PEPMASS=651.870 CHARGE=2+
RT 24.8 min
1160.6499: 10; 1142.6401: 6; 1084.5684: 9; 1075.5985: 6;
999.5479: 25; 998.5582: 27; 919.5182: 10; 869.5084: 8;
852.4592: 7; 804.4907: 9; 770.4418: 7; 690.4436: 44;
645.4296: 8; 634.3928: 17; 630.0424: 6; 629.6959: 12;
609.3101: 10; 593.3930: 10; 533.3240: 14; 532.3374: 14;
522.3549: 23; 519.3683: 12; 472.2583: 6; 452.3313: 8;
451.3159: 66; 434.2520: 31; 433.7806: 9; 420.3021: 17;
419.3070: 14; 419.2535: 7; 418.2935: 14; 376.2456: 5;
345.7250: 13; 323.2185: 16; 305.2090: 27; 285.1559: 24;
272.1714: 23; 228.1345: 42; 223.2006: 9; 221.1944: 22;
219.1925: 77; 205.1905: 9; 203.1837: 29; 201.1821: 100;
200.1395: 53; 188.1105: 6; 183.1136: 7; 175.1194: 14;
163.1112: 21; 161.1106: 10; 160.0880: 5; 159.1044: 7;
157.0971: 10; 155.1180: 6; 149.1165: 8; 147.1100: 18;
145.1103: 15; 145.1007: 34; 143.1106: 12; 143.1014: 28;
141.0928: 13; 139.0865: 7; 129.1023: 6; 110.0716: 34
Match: NIGVDNPAAK[iTRAQ8plex] [99%]
Elemental formula: C49[13C]7H95N16[15N]O18 | Explained intensity: 24% | Taxon: Penaeus vannamei | Observed mass: 1301.725 Da | Order not fixed by the main ion series: N1-I2
Fragment annotation: 451.3159 is y1, 522.3549 is y2, 593.3930 is y3, 690.4436 is y4, 804.4907 is y5, 919.5182 is y6, 1075.5985 is y8, 228.1345 is b2, 285.1559 is b3, 200.1395 is a2

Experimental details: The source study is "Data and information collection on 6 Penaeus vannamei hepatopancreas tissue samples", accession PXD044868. The material is from Penaeus vannamei. Protease for the digest: trypsin. The peptides were measured on Q Exactive HF.